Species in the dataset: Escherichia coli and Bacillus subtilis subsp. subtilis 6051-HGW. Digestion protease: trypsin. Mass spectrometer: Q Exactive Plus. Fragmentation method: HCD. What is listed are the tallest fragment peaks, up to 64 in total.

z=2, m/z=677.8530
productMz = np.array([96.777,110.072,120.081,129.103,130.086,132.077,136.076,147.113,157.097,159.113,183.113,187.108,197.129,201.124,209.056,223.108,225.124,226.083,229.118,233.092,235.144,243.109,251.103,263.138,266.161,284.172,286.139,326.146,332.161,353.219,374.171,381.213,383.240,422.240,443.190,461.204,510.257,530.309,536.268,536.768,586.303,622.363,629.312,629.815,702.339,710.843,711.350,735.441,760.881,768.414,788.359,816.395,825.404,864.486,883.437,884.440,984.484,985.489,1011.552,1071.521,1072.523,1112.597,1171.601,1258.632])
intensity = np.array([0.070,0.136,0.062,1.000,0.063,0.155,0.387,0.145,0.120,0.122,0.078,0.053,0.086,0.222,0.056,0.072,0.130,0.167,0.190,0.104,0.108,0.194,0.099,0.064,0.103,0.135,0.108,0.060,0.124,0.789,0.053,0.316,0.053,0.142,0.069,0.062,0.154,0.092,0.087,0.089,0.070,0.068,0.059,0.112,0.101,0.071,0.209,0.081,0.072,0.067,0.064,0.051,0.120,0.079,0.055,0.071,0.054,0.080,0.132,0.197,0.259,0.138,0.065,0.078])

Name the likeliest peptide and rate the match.
NQTFELTVFQK - confident

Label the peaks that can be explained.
{"y1-H2O": 129.103, "b2": 243.109, "b2-NH3": 226.083, "y1": 147.113, "y3": 422.240, "y9": 1112.597, "y8": 1011.552, "y6": 735.441, "y7": 864.486, "y5": 622.363, "y1-NH3": 130.086, "immonium F": 120.081, "b3-H2O": 326.146, "b7-H2O": 816.395}

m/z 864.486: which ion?
That's y7 at m/z 864.486, in other words the last 7 residues (ELTVFQK), charge 1+.